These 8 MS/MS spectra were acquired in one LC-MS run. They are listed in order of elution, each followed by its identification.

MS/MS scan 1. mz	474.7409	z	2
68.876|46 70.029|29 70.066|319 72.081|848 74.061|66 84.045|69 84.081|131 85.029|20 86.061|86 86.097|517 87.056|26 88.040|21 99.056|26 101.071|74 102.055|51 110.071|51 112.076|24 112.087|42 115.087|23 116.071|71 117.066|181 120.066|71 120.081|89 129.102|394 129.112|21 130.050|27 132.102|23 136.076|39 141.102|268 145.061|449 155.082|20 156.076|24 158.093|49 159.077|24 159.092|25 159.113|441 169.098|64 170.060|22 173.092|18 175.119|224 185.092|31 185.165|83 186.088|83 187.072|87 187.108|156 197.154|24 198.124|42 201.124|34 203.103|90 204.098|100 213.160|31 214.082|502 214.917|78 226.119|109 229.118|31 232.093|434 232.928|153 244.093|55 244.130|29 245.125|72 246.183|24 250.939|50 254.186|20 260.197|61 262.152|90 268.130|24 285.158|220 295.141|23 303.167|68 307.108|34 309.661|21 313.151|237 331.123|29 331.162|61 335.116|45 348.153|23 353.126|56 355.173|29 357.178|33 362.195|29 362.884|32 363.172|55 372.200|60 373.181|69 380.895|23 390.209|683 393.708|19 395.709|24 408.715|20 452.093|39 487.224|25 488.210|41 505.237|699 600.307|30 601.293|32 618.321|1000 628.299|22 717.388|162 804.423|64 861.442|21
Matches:
1. SGSVIDQSR (prob. 99%)
Mods: none
Ions assigned:
m/z 175.119: y1
m/z 262.152: y2
m/z 390.209: y3
m/z 505.237: y4
m/z 618.321: y5
m/z 309.661: y5++
m/z 717.388: y6
m/z 804.423: y7
m/z 861.442: y8
m/z 145.061: b2
m/z 232.093: b3
m/z 331.162: b4
m/z 158.093: y1-NH3
m/z 245.125: y2-NH3
m/z 372.200: y3-H2O
m/z 373.181: y3-NH3
m/z 487.224: y4-H2O
m/z 488.210: y4-NH3
m/z 600.307: y5-H2O
m/z 601.293: y5-NH3
m/z 393.708: y7-H2O++
m/z 214.082: b3-H2O
m/z 313.151: b4-H2O
m/z 117.066: a2
m/z 204.098: a3
m/z 303.167: a4
m/z 159.113: internal SV-CO
m/z 169.098: internal SV-H2O
m/z 185.165: internal VI-CO
m/z 187.108: internal SV
m/z 201.124: internal ID-CO
m/z 213.160: internal VI
m/z 226.119: internal GSV-H2O
m/z 229.118: internal ID
m/z 244.093: internal DQ
m/z 244.130: internal GSV
m/z 331.123: internal DQS
m/z 357.178: internal IDQ
m/z 72.081: Imm-V
m/z 84.045: Imm-Q-NH3
m/z 86.097: Imm-L/I
m/z 88.040: Imm-D
m/z 101.071: Imm-Q
m/z 112.087: Imm-R-NH3
m/z 129.112: Imm-R

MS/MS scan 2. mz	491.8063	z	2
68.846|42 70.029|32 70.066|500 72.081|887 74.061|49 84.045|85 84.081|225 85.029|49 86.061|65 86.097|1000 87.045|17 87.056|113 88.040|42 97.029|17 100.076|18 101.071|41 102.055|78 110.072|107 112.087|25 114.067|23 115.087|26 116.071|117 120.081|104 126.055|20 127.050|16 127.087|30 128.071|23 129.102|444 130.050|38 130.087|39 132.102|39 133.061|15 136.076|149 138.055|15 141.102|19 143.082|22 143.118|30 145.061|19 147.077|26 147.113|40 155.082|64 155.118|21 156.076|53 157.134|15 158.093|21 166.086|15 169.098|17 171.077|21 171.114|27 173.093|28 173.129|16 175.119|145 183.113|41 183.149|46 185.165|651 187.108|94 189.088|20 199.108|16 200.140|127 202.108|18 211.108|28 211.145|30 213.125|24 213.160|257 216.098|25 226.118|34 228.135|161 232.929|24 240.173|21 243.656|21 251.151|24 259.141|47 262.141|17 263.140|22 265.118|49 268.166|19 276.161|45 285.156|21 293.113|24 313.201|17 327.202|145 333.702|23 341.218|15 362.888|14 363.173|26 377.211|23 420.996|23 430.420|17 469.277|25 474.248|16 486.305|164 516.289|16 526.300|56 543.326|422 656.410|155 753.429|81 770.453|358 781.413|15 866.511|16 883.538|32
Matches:
1. VLNLGPITR (prob. 98%)
Mods: none
Ions assigned:
m/z 175.119: y1
m/z 486.305: y4
m/z 243.656: y4++
m/z 543.326: y5
m/z 656.410: y6
m/z 770.453: y7
m/z 883.538: y8
m/z 213.160: b2
m/z 327.202: b3
m/z 158.093: y1-NH3
m/z 259.141: y2-NH3
m/z 469.277: y4-NH3
m/z 526.300: y5-NH3
m/z 753.429: y7-NH3
m/z 866.511: y8-NH3
m/z 185.165: a2
m/z 127.087: internal GP-CO
m/z 143.118: internal LG-CO
m/z 155.082: internal GP
m/z 171.114: internal LG
m/z 183.149: internal PI-CO
m/z 200.140: internal LN-CO
m/z 211.145: internal PI
m/z 228.135: internal LN
m/z 268.166: internal LGP
m/z 285.156: internal NLG
m/z 341.218: internal LNL
m/z 70.066: Imm-P
m/z 72.081: Imm-V
m/z 74.061: Imm-T
m/z 86.097: Imm-L/I
m/z 87.056: Imm-N
m/z 112.087: Imm-R-NH3

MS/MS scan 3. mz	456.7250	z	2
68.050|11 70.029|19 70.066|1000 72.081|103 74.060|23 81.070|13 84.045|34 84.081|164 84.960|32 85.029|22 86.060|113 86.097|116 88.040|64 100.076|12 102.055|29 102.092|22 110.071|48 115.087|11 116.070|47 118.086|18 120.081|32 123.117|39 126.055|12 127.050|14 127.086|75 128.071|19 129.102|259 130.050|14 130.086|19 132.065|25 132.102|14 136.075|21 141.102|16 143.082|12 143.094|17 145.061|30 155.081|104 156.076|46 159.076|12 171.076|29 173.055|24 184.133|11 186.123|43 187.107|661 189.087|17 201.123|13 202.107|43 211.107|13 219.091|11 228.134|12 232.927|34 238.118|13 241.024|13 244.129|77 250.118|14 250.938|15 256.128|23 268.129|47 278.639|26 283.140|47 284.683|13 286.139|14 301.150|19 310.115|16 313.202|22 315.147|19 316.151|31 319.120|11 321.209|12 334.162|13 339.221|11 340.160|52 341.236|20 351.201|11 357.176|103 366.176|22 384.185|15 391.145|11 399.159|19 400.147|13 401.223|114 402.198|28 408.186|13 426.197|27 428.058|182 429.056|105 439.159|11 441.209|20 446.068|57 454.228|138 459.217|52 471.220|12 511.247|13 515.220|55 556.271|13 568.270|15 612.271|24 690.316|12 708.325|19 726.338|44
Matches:
1. KGDTGPSGPP (prob. 85%)
Mods: none
Ions assigned:
m/z 116.070: y1
m/z 357.176: y4
m/z 454.228: y5
m/z 511.247: y6
m/z 186.123: b2
m/z 301.150: b3
m/z 402.198: b4
m/z 459.217: b5
m/z 556.271: b6
m/z 278.639: b6++
m/z 283.140: b3-H2O
m/z 384.185: b4-H2O
m/z 441.209: b5-H2O
m/z 238.118: internal TGP-H2O
m/z 256.128: internal TGP
m/z 70.066: Imm-P
m/z 74.060: Imm-T
m/z 84.081: Imm-K-NH3
m/z 88.040: Imm-D

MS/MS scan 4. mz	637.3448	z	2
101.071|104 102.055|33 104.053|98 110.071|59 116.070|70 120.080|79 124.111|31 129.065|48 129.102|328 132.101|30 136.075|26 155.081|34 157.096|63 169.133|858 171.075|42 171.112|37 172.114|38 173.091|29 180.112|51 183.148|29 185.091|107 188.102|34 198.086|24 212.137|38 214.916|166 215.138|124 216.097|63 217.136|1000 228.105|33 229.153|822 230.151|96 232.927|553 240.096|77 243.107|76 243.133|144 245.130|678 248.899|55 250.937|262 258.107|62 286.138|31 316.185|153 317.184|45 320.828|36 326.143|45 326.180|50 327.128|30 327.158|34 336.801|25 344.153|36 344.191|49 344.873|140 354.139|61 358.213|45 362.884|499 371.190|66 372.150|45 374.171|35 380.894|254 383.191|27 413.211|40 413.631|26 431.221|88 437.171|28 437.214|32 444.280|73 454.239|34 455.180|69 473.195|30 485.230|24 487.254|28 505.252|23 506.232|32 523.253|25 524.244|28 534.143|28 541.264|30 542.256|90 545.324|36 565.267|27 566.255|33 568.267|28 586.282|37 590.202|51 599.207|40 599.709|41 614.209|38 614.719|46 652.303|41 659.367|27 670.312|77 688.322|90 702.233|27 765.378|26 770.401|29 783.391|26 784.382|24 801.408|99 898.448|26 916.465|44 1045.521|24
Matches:
1. LMIEQNTKSPL (prob. 99%)
Mods: none
Ions assigned:
m/z 132.101: y1
m/z 229.153: y2
m/z 316.185: y3
m/z 444.280: y4
m/z 545.324: y5
m/z 659.367: y6
m/z 916.465: y8
m/z 245.130: b2
m/z 358.213: b3
m/z 487.254: b4
m/z 1045.521: b9
m/z 770.401: y7-NH3
m/z 898.448: y8-H2O
m/z 217.136: a2
m/z 326.143: internal QNT-H2O
m/z 326.180: internal NTK-H2O
m/z 344.153: internal QNT
m/z 344.191: internal NTK
m/z 354.139: internal EQN-H2O
m/z 371.190: internal IEQ
m/z 372.150: internal EQN
m/z 374.171: internal MIE
m/z 431.221: internal NTKS
m/z 473.195: internal EQNT
m/z 485.230: internal IEQN
m/z 101.071: Imm-Q
m/z 102.055: Imm-E
m/z 104.053: Imm-M

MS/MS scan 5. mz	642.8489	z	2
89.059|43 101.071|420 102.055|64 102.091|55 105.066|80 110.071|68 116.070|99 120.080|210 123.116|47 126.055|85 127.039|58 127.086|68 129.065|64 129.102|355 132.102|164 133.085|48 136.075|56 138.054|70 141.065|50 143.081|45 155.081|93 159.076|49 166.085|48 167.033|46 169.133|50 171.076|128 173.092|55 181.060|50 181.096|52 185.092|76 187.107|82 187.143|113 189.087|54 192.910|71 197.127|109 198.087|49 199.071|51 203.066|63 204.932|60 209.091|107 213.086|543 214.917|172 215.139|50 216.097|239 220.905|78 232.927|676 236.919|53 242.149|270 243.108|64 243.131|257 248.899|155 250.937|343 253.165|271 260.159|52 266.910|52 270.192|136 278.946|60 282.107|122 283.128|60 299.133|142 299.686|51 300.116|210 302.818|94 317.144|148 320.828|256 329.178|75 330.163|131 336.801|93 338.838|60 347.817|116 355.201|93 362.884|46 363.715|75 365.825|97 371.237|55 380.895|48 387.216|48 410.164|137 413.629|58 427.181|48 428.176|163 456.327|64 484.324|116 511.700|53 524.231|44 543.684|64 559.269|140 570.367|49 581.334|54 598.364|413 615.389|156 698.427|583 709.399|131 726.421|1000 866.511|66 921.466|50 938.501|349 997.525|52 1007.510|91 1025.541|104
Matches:
1. LRTLNQPDSQL (prob. 99%)
Mods: none
Ions assigned:
m/z 132.102: y1
m/z 260.159: y2
m/z 559.269: y5
m/z 270.192: b2
m/z 371.237: b3
m/z 484.324: b4
m/z 598.364: b5
m/z 299.686: b5++
m/z 726.421: b6
m/z 363.715: b6++
m/z 938.501: b8
m/z 1025.541: b9
m/z 242.149: y2-H2O
m/z 243.131: y2-NH3
m/z 329.178: y3-H2O
m/z 330.163: y3-NH3
m/z 253.165: b2-NH3
m/z 581.334: b5-NH3
m/z 709.399: b6-NH3
m/z 355.201: b6-NH3++
m/z 921.466: b8-NH3
m/z 456.327: a4
m/z 570.367: a5
m/z 698.427: a6
m/z 282.107: internal PDS-H2O
m/z 300.116: internal PDS
m/z 428.176: internal QPDS
m/z 101.071: Imm-Q

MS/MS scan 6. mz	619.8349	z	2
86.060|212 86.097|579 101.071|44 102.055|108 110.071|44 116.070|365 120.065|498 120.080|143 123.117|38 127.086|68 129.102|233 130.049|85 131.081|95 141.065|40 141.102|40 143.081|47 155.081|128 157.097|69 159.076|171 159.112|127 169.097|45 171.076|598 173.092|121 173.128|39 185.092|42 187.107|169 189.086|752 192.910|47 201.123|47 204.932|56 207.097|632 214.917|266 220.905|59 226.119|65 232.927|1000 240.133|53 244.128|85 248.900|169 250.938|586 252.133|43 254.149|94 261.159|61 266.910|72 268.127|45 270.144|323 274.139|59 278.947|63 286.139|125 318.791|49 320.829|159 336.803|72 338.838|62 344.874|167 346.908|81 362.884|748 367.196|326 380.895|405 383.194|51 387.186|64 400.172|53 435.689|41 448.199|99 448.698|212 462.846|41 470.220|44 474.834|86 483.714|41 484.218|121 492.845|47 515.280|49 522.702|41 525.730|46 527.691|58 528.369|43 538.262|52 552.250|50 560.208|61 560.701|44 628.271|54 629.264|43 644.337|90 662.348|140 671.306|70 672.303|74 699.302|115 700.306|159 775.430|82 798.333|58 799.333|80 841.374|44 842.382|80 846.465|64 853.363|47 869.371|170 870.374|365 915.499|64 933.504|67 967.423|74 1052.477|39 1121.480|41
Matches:
1. ASLDKFLASVST (prob. 99%)
Mods: none
Ions assigned:
m/z 120.065: y1
m/z 207.097: y2
m/z 159.076: b2
m/z 387.186: b4
m/z 515.280: b5
m/z 662.348: b6
m/z 775.430: b7
m/z 846.465: b8
m/z 933.504: b9
m/z 102.055: y1-H2O
m/z 189.086: y2-H2O
m/z 141.065: b2-H2O
m/z 254.149: b3-H2O
m/z 644.337: b6-H2O
m/z 915.499: b9-H2O
m/z 131.081: a2
m/z 274.139: internal SVS
m/z 86.097: Imm-L/I
m/z 120.080: Imm-F

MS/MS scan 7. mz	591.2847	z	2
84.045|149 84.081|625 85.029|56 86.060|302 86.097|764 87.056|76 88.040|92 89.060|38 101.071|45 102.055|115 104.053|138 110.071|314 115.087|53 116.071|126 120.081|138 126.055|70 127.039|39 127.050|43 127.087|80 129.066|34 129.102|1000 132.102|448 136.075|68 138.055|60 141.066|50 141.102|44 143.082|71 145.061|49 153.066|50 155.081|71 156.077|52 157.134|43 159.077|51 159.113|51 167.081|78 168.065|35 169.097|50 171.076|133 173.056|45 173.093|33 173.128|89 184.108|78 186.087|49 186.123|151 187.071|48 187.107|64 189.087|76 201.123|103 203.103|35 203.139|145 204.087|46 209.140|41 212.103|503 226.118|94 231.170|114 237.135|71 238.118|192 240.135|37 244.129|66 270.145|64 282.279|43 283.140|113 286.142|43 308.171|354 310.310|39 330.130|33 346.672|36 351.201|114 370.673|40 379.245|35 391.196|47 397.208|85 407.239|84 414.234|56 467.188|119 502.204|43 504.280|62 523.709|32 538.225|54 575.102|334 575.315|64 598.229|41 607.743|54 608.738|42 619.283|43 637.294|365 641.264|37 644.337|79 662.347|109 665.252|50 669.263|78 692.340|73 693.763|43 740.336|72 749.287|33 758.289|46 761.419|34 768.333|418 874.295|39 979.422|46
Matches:
1. VAHVDDMPNAL (prob. 95%)
Mods: none
Ions assigned:
m/z 132.102: y1
m/z 203.139: y2
m/z 414.234: y4
m/z 308.171: b3
m/z 407.239: b4
m/z 637.294: b6
m/z 768.333: b7
m/z 979.422: b9
m/z 397.208: y4-NH3
m/z 619.283: b6-H2O
m/z 379.245: a4
m/z 740.336: a7
m/z 283.140: internal PNA
m/z 330.130: internal VDD
m/z 467.188: internal HVDD
m/z 86.097: Imm-L/I
m/z 87.056: Imm-N
m/z 88.040: Imm-D
m/z 104.053: Imm-M
m/z 110.071: Imm-H

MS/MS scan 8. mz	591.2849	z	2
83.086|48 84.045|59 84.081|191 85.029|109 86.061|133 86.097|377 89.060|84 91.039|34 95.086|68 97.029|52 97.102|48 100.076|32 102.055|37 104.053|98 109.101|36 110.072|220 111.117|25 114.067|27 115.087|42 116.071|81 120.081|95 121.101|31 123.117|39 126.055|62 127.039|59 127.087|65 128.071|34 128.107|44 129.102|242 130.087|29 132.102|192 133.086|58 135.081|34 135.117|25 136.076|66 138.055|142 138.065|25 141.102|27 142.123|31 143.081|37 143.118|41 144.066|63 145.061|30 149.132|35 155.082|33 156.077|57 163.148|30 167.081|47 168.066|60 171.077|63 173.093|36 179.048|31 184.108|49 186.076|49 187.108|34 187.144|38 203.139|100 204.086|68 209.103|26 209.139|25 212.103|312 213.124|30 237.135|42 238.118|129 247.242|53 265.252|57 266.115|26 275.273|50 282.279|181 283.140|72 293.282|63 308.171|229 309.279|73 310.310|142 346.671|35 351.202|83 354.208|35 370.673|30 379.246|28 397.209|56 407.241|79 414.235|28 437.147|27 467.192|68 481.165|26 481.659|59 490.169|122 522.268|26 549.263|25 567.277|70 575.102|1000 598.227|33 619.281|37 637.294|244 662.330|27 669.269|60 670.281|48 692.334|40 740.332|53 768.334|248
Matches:
1. VAHVDDMPNAL (prob. 98%)
Mods: none
Ions assigned:
m/z 132.102: y1
m/z 203.139: y2
m/z 414.235: y4
m/z 308.171: b3
m/z 407.241: b4
m/z 522.268: b5
m/z 637.294: b6
m/z 768.334: b7
m/z 397.209: y4-NH3
m/z 619.281: b6-H2O
m/z 143.118: a2
m/z 379.246: a4
m/z 283.140: internal PNA
m/z 467.192: internal HVDD
m/z 86.097: Imm-L/I
m/z 104.053: Imm-M
m/z 110.072: Imm-H

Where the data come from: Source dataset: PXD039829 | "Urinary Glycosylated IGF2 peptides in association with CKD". The origin of the sample is Homo sapiens. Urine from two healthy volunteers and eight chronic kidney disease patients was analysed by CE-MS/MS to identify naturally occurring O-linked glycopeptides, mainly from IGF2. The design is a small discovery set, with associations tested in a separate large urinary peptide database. Sample conditions: material: urine; method: CE-MS/MS, Orbitrap Velos, positive mode, HCD. No enzymatic digestion preceded the measurement of these peptides.